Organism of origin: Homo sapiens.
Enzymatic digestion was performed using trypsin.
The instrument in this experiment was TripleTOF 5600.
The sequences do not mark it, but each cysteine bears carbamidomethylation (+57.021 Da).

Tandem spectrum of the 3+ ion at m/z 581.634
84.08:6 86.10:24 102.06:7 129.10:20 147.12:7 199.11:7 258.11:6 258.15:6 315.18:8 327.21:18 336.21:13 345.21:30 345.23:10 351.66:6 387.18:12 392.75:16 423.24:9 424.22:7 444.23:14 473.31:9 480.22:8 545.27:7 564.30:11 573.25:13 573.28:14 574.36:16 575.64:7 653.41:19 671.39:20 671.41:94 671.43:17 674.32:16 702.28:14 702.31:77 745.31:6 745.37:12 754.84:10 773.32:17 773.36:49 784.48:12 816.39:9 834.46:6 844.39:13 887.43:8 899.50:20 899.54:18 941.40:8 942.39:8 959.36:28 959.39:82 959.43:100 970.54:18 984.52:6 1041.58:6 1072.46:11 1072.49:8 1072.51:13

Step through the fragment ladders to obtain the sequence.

Precursor: m/z 581.634; charge: 3+; neutral mass: 1741.880 Da.

Take water plus a proton (19.018) as the start and read the y series from the C-terminus:
y1 147.12: +128.10 = K
y3 345.21: +198.09 = a gap, perhaps P + T
y4 473.31: +128.10 = K
y5 574.36: +101.05 = T
y6 671.41: +97.05 = P
y7 784.48: +113.07 = L/I
y 970.54: +186.06 = a gap, perhaps W, or A + D, or E + G
y 1041.58: +71.04 = A
Last y -> MH+ (whole peptide): 701.31 = an unresolved gap

Reading from the N-terminal end, the b series starts at a proton (1.007):
b 315.18: +314.17 = a gap, perhaps K + W
b 444.23: +129.05 = E
b 573.25: +129.02 = E
b 702.31: +129.06 = E
b 773.36: +71.05 = A
b 844.39: +71.03 = A
b 1072.49: +228.10 = a gap, perhaps D + L/I, or E + V, or M + P, or N + N

The complement of y 784.48 lies 115.02 from b 844.39: D

From these steps alone: [314.17]EEEAADLPTK[198.09]K. I and L are not distinguished.

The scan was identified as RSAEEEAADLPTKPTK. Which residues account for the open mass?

314.17 = RSA (calculated 314.170)
198.09 = PT (calculated 198.100)
Calculated mass 1741.885 Da; observed 1741.880 Da.

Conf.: near certain, 99%
Ions assigned: [(147.12, "y1"), (345.21, "y3"), (473.31, "y4"), (574.36, "y5"), (671.41, "y6"), (336.21, "y6²⁺"), (784.48, "y7"), (392.75, "y7²⁺"), (899.54, "y8"), (970.54, "y9"), (1041.58, "y10"), (315.18, "b3"), (444.23, "b4"), (573.25, "b5"), (702.31, "b6"), (351.66, "b6²⁺"), (773.36, "b7"), (387.18, "b7²⁺"), (844.39, "b8"), (959.39, "b9"), (480.22, "b9²⁺"), (1072.49, "b10"), (129.10, "y1-H2O"), (327.21, "y3-H2O"), (653.41, "y6-H2O"), (941.40, "b9-H2O"), (942.39, "b9-NH3"), (545.27, "a5"), (816.39, "a8"), (575.64, "precursor-H2O³⁺"), (199.11, "internal-PT"), (258.11, "internal-AAD"), (86.10, "Imm-L/I")]